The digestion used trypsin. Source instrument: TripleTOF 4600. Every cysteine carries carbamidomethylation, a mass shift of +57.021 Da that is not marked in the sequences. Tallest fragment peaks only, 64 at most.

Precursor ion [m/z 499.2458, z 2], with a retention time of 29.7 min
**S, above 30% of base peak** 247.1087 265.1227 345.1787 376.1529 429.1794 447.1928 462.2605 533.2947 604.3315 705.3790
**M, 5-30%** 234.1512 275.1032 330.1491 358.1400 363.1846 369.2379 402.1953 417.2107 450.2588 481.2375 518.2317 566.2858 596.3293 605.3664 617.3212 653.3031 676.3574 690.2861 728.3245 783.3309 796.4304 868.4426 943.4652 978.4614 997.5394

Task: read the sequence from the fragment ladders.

Precursor: m/z 499.2458; charge: 2+; neutral mass: 996.477 Da.

y series read C-terminus first; origin at water plus a proton (19.018):
y 363.1846: +344.1668 = an unread stretch
y 462.2605: +99.0759 = V
y 533.2947: +71.0342 = A
y 604.3315: +71.0368 = A
y 705.3790: +101.0475 = T
y 868.4426: +163.0636 = Y
Step from the last y ion to MH+: 129.04 = E

Reading, N- to C-terminus: EYTAAV{344.1668} (unresolved stretches are given as masses).

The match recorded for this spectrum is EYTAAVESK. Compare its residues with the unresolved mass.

344.1668: ESK, 344.170 by calculation
Total: 996.476 Da calculated, 996.477 Da from the precursor.

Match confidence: 0.99
Peak labels: b2-H2O (275.1032), y3-H2O (345.1787), y3 (363.1846), b3-H2O (376.1529), b4-H2O (447.1928), y4 (462.2605), y5 (533.2947), y6 (604.3315), y7 (705.3790), y8 (868.4426)